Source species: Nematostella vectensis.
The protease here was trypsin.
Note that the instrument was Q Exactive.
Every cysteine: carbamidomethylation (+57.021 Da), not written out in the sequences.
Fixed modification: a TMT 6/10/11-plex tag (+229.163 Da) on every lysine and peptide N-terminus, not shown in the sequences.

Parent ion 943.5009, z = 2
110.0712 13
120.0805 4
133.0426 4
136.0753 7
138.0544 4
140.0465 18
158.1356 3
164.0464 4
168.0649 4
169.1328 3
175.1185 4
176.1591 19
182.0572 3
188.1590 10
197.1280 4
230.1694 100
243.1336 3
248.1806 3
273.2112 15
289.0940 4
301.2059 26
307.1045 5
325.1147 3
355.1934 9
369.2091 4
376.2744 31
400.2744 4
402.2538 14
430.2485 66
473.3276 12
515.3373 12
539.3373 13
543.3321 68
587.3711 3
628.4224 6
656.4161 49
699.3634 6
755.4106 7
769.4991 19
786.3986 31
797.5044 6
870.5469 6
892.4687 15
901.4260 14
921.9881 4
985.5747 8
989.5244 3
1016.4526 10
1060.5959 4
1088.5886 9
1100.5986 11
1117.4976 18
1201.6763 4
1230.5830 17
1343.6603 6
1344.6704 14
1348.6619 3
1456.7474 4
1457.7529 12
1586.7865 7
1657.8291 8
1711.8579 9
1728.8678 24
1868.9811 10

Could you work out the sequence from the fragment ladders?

Precursor m/z 943.5009, charge 2+, neutral mass 1884.987 Da.

y series, C-terminal end first, starting from the mass of water plus a proton (19.018):
y1 376.2744: +357.2566 = K(+229.16)
y2 539.3373: +163.0629 = Y
y3 699.3634: +160.0261 = C(+57.02)
y4 786.3986: +87.0352 = S
y5 901.4260: +115.0274 = D
y6 1016.4526: +115.0266 = D
y7 1117.4976: +101.0450 = T
y8 1230.5830: +113.0854 = L/I
y9 1343.6603: +113.0773 = L/I
y10 1456.7474: +113.0871 = L/I
MH+ exceeds the last y ion by 429.25, corresponding to a gap, perhaps A + E, after taking off the terminal +229.16

b series | from N-terminus | start H+ (1.007):
b1 301.2059: +300.1986 = A with the terminal +229.16
b2 430.2485: +129.0426 = E
b3 543.3321: +113.0836 = L/I
b4 656.4161: +113.0840 = L/I
b5 769.4991: +113.0830 = L/I
b6 870.5469: +101.0478 = T
b7 985.5747: +115.0278 = D
b8 1100.5986: +115.0239 = D

Spectrum assigned to AELILTDDSCYK (calc. 1884.991 Da). The ladders do not distinguish L from I.

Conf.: secure
Fragment assignments:
376.27: y1
539.34: y2
699.36: y3
786.40: y4
901.43: y5
1016.45: y6
1117.50: y7
1230.58: y8
1343.66: y9
1456.75: y10
301.21: b1
430.25: b2
543.33: b3
656.42: b4
769.50: b5
870.55: b6
985.57: b7
1100.60: b8
273.21: a1
402.25: a2
515.34: a3
628.42: a4
243.13: int(EL)
133.04: immonium C(cam)
136.08: immonium Y
230.17: cleaved tag